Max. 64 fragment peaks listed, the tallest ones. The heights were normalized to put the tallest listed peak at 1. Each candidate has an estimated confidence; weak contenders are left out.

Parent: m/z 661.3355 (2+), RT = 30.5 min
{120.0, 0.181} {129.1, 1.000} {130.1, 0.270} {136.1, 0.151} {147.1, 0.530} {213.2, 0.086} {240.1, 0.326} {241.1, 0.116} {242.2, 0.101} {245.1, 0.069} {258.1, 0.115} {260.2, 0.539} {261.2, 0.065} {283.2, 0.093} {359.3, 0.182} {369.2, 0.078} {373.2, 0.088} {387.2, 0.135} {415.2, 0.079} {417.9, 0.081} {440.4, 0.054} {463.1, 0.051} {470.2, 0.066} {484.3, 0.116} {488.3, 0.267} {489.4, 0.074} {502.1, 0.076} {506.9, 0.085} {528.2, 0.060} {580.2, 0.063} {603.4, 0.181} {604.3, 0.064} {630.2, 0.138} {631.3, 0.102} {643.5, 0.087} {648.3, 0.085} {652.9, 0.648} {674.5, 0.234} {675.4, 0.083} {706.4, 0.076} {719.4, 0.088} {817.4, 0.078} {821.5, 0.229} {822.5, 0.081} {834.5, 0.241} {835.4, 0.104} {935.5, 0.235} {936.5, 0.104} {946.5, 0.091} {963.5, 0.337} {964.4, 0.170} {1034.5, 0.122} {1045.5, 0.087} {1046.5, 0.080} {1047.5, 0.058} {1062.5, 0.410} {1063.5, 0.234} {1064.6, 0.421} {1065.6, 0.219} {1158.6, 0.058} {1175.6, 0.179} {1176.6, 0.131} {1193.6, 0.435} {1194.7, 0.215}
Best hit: KEENFADEVLK 0.99
Formula: C58H92N14O21
Calculated monoisotopic mass: 1320.6561 Da
Precursor error: +0.2 ppm
Bond coverage: 10 of 10
Source protein: Elongation factor Ts (tsf, B8I6D3)
Order not fixed by the main ion series: none
Peaks accounted for: 147.1 (y1) | 260.2 (y2) | 359.3 (y3) | 488.3 (y4) | 603.4 (y5) | 674.5 (y6) | 821.5 (y7) | 935.5 (y8) | 1064.6 (y9) | 1193.6 (y10) | 258.1 (b2) | 387.2 (b3) | 648.3 (b5) | 719.4 (b6) | 834.5 (b7) | 417.9 (b7^2) | 963.5 (b8) | 1062.5 (b9) | 1175.6 (b10) | 129.1 (y1-H2O) | 470.2 (y4-H2O) | 240.1 (b2-H2O) | 369.2 (b3-H2O) | 484.3 (b4-NH3) | 817.4 (b7-NH3) | 946.5 (b8-NH3) | 1045.5 (b9-NH3) | 1158.6 (b10-NH3) | 1034.5 (a9) | 120.0 (imm. F) | 489.4 (y4+i) | 604.3 (y5+i) | 675.4 (y6+i) | 822.5 (y7+i) | 835.4 (b7+i) | 936.5 (y8+i) | 964.4 (b8+i) | 1063.5 (b9+i) | 1065.6 (y9+i) | 1194.7 (y10+i)

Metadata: Conditions of this sample: organism: Ruminiclostridium cellulolyticum + Desulfovibrio vulgaris + Methanospirillum hungatei + Methanosaeta concilii; strain: H10 + Hildenborough + JF-1 + GP6; material: cells (quad-culture cell pellet); medium: modified VM medium with 10 g/L cellulose. Proteins were cut into peptides with trypsin. Tandem mass spectra were obtained on LTQ Orbitrap Elite by means of HCD fragmentation. Low-resolution MS/MS; allow 0.5 m/z on fragment masses.